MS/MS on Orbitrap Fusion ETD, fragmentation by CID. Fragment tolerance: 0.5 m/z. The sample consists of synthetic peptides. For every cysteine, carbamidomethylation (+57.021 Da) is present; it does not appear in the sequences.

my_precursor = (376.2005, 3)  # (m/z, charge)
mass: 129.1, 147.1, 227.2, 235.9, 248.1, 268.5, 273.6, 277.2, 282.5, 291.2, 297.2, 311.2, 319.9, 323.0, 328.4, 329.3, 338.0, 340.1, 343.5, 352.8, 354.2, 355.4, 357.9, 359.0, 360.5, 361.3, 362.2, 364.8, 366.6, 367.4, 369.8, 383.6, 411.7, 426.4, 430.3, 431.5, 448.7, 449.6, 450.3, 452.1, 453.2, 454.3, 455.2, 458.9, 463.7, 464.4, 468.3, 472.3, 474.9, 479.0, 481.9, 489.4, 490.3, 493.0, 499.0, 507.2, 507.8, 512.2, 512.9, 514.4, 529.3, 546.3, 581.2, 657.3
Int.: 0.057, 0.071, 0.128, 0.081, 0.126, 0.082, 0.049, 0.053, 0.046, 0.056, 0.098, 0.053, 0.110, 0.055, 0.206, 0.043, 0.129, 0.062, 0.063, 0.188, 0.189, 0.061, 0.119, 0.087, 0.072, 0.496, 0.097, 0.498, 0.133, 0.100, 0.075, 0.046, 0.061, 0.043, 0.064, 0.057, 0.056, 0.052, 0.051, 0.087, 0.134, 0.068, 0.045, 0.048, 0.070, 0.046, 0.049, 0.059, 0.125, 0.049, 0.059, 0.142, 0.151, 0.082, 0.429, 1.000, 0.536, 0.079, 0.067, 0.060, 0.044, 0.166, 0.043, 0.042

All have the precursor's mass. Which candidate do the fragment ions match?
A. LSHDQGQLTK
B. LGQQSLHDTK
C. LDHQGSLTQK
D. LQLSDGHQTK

Result: A, LSHDQGQLTK. Per candidate, the matched b and y ions number 16 for A, 6 for B, 8 for C and 7 for D.

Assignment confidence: 99%
Peak identities:
mz,ion
507.2,y9^2+
361.3,y3
546.3,y5
489.4,y4
453.2,b4
227.2,b4^2+
248.1,y2
319.9,b6^2+
362.2,y3 iso1
147.1,y1
463.7,y8^2+
129.1,y1-H2O
273.6,y5^2+
383.6,b7^2+
581.2,b5